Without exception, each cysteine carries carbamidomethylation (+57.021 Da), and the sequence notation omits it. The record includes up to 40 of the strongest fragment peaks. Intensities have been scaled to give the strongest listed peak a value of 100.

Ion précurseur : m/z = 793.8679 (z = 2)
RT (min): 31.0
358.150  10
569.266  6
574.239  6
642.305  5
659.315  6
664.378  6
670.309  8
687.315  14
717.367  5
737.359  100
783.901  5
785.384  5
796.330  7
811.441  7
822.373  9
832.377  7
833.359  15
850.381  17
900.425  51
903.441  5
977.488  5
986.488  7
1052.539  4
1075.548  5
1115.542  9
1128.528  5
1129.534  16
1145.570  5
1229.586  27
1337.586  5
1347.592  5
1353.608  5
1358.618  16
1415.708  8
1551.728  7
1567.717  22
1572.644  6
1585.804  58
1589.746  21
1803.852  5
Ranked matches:
#1 NGWTDLYPADVQAH: 0.90
Modified residues: none; Formula: C71H99N19O23; Calculated monoisotopic mass: 1585.7161 Da; Cleavages seen: 5 of 13; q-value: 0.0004; Neutral mass: 1585.721 Da
Marked peaks:
569.27  y5
737.36  y7
900.43  y8
1128.53  y10
1229.59  y11
358.15  b3
687.32  b6
850.38  b7
832.38  b7-H2O
833.36  b7-NH3
659.32  a6

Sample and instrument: The specimen is from Phytophthora nicotianae. The sample: material: zoospore flagella membrane fraction; time: zoospore stage; medium: V8 liquid medium, then 2% water agar for 7 days, zoospores released in water; extract: membrane-enriched (Mem-PER), SDS-PAGE gel band in-gel tryptic digest. The sample was digested using trypsin. Instrument of acquisition: timsTOF Pro.